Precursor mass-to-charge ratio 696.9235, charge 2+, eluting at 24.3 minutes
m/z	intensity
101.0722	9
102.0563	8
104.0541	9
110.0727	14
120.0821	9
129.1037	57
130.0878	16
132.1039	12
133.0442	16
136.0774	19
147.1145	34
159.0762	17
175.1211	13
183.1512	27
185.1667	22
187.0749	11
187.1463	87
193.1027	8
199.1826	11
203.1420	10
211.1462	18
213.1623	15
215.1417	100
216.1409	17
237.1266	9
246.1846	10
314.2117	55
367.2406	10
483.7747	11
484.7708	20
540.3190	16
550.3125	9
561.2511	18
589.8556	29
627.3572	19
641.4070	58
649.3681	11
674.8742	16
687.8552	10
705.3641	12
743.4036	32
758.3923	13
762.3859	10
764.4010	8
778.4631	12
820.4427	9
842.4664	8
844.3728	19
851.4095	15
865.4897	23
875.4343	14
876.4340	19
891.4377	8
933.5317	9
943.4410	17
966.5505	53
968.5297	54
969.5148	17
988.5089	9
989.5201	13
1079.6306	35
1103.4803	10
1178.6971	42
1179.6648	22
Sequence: TIVITSHPGQIVK, probability 0.99
Calculated mass: 1391.8136 Da | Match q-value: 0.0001 | Order taken from the database: T1-I2, P8-I11
Fragment matches: 147.1145 [y1], 246.1846 [y2], 641.4070 [y6], 778.4631 [y7], 865.4897 [y8], 966.5505 [y9], 483.7747 [y9++], 1079.6306 [y10], 540.3190 [y10++], 1178.6971 [y11], 589.8556 [y11++], 215.1417 [b2], 314.2117 [b3], 129.1037 [y1-H2O], 130.0878 [y1-NH3], 187.1463 [a2], 185.1667 [internal IV-CO], 213.1623 [internal IV], 101.0722 [immonium Q], 110.0727 [immonium H]

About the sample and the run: The material is from Homo sapiens. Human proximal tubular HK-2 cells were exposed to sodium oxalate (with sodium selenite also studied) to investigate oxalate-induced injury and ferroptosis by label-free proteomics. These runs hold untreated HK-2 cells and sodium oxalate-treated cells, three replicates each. Sample details: strain: HK-2; material: cells. Digestion: trypsin. MS2 spectra: HCD, acquired on Q Exactive.